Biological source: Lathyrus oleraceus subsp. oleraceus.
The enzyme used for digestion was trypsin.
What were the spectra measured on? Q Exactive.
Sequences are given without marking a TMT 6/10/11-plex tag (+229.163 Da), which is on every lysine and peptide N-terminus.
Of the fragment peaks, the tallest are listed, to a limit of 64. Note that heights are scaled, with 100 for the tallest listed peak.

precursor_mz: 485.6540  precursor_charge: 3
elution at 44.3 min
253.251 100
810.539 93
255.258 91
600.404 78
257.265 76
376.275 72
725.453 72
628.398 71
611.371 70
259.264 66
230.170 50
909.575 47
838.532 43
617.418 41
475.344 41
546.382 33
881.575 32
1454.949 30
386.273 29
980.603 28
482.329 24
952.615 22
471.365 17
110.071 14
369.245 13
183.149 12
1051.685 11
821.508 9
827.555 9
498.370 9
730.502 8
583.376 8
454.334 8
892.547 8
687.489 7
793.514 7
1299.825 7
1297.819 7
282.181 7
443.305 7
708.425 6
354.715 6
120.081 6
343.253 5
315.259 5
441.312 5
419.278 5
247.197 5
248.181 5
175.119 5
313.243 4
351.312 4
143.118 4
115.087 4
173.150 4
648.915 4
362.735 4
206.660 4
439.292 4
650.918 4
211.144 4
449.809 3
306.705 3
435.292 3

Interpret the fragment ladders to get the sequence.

The precursor is at m/z 485.6540, its charge is 3+, and its neutral mass is 1453.940 Da.

y ions in order from the C-terminus, measured from water plus a proton (19.018):
y1 376.275: +357.257 = K(+229.16)
y2 475.344: +99.069 = V
y3 546.382: +71.038 = A
y4 617.418: +71.036 = A
y5 730.502: +113.084 = L/I
y6 827.555: +97.053 = P
Between the last y ion and the whole peptide (MH+): 627.39 = residues left unassigned

b series, N-terminal end first, starting from the mass of a proton (1.007):
b1 386.273: +385.266 = R with the terminal +229.16
b3 628.398: +242.125 = a mass that would fit E + L/I
b4 725.453: +97.055 = P
b5 838.532: +113.079 = L/I
b6 909.575: +71.043 = A
b7 980.603: +71.028 = A
The last b ion falls 456.33 short of MH+ minus water, which corresponds to a mass that would fit K(+229.16) + V

The steps fix R(242.125 Da)PLAAVK, where a mass stands for residues that they leave open. Mass does not tell L from I, so L stands for either.

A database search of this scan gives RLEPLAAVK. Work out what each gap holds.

- LE: calculated 242.127, observed 242.125
Calculated mass 1453.939 Da; observed 1453.940 Da.

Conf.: 99%
Labelled peaks:
y1 +K 376.275
y2 +V 475.344
y3 +A 546.382
y4 +A 617.418
y5 +L 730.502
y6 +P 827.555
b1 +R 386.273
b3 +LE 628.398
b4 +P 725.453
b5 +L 838.532
b6 +A 909.575
b7 +A 980.603
b2-NH3 482.329
b3-NH3 611.371
b4-NH3 708.425
b4-NH3++ 354.715
b5-NH3 821.508
b6-NH3 892.547
a2 471.365
a3 600.404
a5 810.539
a6 881.575
a7 952.615
prec 1454.949
int PL-CO 183.149
int PL 211.144
int PLA 282.181
intact tag 230.170